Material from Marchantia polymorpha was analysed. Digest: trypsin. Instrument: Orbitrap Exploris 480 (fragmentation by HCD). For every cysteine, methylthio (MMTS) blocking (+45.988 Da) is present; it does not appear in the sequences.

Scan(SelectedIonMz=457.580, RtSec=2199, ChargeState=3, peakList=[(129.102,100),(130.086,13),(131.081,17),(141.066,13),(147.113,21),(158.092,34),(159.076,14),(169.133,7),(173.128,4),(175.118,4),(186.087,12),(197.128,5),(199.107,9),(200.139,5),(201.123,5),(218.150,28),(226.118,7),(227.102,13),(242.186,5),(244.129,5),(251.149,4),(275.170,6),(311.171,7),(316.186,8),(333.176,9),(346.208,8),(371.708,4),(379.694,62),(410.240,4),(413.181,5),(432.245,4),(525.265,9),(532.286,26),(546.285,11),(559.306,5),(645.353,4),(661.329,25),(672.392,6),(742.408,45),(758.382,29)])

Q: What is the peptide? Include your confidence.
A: NASDLKPVNVDAK
Probability: 0.99

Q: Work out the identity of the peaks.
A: 129.102 = y1-H2O, 742.408 = y7, 158.092 = a2, 218.150 = y2, 147.113 = y1, 130.086 = y1-NH3, 186.087 = b2, 546.285 = y5, 333.176 = y3, 525.265 = int(PVNVD), 311.171 = int(PVN), 201.123 = y2-NH3, 200.139 = y2-H2O, 371.708 = y7^2, 432.245 = y4, 645.353 = y6, 410.240 = int(PVNV)

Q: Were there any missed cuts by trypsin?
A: None present.

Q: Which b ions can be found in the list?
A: b2.

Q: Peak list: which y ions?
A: y1, y2, y3, y4, y5, y6 and y7.

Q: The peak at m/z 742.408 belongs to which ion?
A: The signal at m/z 742.408 is annotated y7: the last 7 residues (PVNVDAK), charge 1+.